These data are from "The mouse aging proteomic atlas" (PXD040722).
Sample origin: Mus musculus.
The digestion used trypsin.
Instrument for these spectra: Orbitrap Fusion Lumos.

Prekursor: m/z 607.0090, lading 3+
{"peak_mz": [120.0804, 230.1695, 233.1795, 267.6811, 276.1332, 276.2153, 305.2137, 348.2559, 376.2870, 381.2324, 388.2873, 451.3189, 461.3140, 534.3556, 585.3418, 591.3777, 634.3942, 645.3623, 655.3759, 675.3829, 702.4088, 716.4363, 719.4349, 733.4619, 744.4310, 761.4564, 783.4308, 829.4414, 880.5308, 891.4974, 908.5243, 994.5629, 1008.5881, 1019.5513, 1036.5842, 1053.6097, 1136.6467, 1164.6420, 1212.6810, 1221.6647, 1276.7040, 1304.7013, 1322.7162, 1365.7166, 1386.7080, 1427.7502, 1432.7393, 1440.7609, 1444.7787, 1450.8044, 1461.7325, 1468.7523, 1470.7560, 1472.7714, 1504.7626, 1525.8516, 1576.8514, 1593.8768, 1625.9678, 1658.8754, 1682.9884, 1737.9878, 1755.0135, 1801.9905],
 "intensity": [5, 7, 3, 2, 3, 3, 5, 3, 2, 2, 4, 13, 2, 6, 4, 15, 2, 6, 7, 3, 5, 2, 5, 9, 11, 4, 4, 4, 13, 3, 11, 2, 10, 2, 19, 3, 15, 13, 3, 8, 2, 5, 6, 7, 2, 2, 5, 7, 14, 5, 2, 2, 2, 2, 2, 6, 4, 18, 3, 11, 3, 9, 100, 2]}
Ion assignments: y1 = 451.3189 | y3 = 655.3759 | y4 = 783.4308 | b1 = 461.3140 | b4 = 761.4564 | b4^2 = 381.2324 | b5 = 908.5243 | b6 = 1036.5842 | b7 = 1164.6420 | b8 = 1221.6647 | y2-CH4SO = 534.3556 | y3-CH4SO = 591.3777 | y4-CH4SO = 719.4349 | y6-CH4SO = 994.5629 | b3-NH3 = 645.3623 | b4-NH3 = 744.4310 | b5-NH3 = 891.4974 | b6-NH3 = 1019.5513 | b9-CH4SO = 1304.7013 | a3 = 634.3942 | a4 = 733.4619 | a5 = 880.5308 | a6 = 1008.5881 | a7 = 1136.6467 | imm(F) = 120.0804 | whole tag = 305.2137
Proposed sequence: [TMTpro]-RNSVFQQGM[Oxidation]K[TMTpro]
Probability correct: 99%
Modified residues: a TMTpro tag on the N-terminus, oxidation on M9 and a TMTpro tag on K10
Precursor mass error: -0.9 ppm
Share of listed intensity explained: 42%
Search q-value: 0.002
Neutral mass: 1818.005 Da